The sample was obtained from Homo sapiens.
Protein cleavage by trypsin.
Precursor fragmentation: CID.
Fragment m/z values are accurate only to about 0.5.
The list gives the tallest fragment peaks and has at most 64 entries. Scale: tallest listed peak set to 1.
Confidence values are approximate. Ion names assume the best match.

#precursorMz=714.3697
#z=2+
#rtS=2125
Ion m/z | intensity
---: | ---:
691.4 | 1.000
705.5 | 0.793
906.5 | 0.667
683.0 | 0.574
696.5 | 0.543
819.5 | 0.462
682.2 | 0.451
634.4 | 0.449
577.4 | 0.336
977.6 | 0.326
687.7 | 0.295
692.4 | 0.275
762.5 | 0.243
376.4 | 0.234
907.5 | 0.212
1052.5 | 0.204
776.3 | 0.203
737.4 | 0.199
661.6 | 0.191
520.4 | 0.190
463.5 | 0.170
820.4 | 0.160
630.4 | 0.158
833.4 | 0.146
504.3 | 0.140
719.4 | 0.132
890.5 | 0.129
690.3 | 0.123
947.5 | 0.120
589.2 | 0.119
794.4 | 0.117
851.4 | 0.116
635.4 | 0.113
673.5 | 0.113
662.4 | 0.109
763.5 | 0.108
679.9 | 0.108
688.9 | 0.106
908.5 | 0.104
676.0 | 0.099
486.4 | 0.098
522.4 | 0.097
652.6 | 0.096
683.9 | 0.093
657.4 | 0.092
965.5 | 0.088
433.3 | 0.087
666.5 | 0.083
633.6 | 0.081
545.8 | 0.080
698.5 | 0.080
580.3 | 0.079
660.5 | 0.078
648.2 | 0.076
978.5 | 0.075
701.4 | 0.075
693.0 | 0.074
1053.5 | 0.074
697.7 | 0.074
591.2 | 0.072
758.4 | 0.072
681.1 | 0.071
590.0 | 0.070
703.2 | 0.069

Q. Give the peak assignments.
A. {"y1": 376.4, "b4-H2O": 433.3, "y2": 463.5, "b5-H2O": 504.3, "y3": 520.4, "b5": 522.4, "y11²⁺": 545.8, "y4": 577.4, "y12-H2O²⁺": 580.3, "b6-H2O": 591.2, "y5": 634.4, "y5+i": 635.4, "b7-H2O": 648.2, "y6-H2O": 673.5, "y6": 691.4, "y6+i": 692.4, "precursor-H2O²⁺": 705.5, "b8-H2O": 719.4, "b8": 737.4, "y7": 762.5, "y7+i": 763.5, "b9-H2O": 776.3, "b9": 794.4, "y8": 819.5, "y8+i": 820.4, "b10-H2O": 833.4, "b10": 851.4, "b11-H2O": 890.5, "y9": 906.5, "y9+i": 907.5, "b12-H2O": 947.5, "b12": 965.5, "y10": 977.6, "y10+i": 978.5, "b13": 1052.5, "b13+i": 1053.5}

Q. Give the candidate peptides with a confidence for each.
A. {"SYSLASGAGGGGSK[TMT6plex]": "99%"}